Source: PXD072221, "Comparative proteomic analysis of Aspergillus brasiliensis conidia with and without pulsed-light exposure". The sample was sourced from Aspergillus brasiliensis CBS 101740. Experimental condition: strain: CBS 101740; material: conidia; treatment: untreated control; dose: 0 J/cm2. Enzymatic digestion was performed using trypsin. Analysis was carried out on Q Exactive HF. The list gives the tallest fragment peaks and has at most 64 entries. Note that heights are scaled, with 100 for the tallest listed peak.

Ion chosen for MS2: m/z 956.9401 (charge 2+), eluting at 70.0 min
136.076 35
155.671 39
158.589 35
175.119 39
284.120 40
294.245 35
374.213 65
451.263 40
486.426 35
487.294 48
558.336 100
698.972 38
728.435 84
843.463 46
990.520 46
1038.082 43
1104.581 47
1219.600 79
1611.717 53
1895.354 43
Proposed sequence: DSVDNYDNFDAVALAQR, 0.99
Mods: none
Calculated mass: 1911.8599 Da
Precursor mass error: +3.0 ppm
Backbone bonds with an ion: 10 of 16
Protein: Clathrin heavy chain (ASPBRDRAFT_75887, A0A1L9UI58)
Position in protein: 1487-1503
Organism: Aspergillus brasiliensis
Measured neutral mass: 1911.866 Da
Peak labels: 136.076 [imm(Y)], 175.119 [y1], 284.120 [b3-H2O], 374.213 [y3], 487.294 [y4], 558.336 [y5], 728.435 [y7], 843.463 [y8], 990.520 [y9], 1104.581 [y10], 1219.600 [y11], 1611.717 [y14]